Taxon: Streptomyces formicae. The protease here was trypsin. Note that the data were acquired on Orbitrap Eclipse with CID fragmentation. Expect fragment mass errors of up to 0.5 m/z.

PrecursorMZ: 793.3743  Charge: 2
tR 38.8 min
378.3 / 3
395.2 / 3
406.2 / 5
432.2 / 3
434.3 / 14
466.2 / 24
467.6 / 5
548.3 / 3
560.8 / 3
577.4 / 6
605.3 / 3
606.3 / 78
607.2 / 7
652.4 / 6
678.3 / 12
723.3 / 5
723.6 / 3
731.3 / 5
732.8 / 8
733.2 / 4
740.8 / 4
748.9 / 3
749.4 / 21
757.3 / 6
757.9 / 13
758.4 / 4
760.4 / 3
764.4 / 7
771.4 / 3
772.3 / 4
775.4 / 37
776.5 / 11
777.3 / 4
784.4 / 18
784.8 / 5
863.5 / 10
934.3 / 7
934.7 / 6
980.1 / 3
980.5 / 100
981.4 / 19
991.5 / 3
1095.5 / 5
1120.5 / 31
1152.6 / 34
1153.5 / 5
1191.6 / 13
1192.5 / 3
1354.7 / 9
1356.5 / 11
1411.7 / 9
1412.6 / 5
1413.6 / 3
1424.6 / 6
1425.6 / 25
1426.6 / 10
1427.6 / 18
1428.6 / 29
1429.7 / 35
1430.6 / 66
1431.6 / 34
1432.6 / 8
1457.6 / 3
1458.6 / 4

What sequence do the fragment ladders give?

The neutral mass is 1584.734 Da for the 2+ precursor at m/z 793.3743.

The y series goes from the C-terminus, and its starting value is water plus a proton (19.018):
y 395.2: +376.2 = unidentified residues
y 466.2: +71.0 = A
y 652.4: +186.2 = a gap consistent with W, or A + D, or E + G, or S + V
y 723.3: +70.9 = A
y 980.5: +257.2 = a gap consistent with A + W, or C(+57.02) + P, or E + Q, or R + T
y 1095.5: +115.0 = D
y 1152.6: +57.1 = G
From the final y ion to the full peptide (MH+): 433.1 = E with the terminal +304.21

b series, N-terminal residue first, counted from a proton (1.007):
b1 434.3: +433.3 = E with the terminal +304.21
b3 606.3: +172.0 = a gap consistent with A + T, or D + G
b 863.5: +257.2 = a gap consistent with A + W, or C(+57.02) + P, or E + Q, or R + T
b 991.5: +128.0 = a gap consistent with Q, or A + G
b 1120.5: +129.0 = E
b 1191.6: +71.1 = A
b 1354.7: +163.1 = Y
b 1411.7: +57.0 = G
The gap from the last b ion to the whole peptide (MH+, less water) is 156.0, which corresponds to R

Joining the ladders at b 991.5 and y 652.4: 57.2 = G

So far the sequence reads [TMTpro]-EGD{257.2}AGEAYGR, with masses in place of the unread parts.

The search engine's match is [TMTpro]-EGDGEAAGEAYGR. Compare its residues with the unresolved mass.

GEA weighs 257.101, for the gap of 257.2.
Total: 1584.734 Da calculated, 1584.734 Da from the precursor.

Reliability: very high, 99%
Peak identities:
395.2: y3+ +YGR
466.2: y4+ +A
652.4: y6+ +GE
723.3: y7+ +A
980.5: y10+ +GEA
1095.5: y11+ +D
548.3: y11++
1152.6: y12+ +G
434.3: b1+ +[TMTpro]-E
606.3: b3+ +GD
863.5: b6+ +GEA
991.5: b8+ +AG
1120.5: b9+ +E
1191.6: b10+ +A
1354.7: b11+ +Y
1411.7: b12+ +G
378.3: y3-NH3+
406.2: a1+
764.4: a5+
784.4: prec-H2O++
607.2: b3+ isotope
981.4: y10+ isotope
1153.5: y12+ isotope
1192.5: b10+ isotope
1412.6: b12+ isotope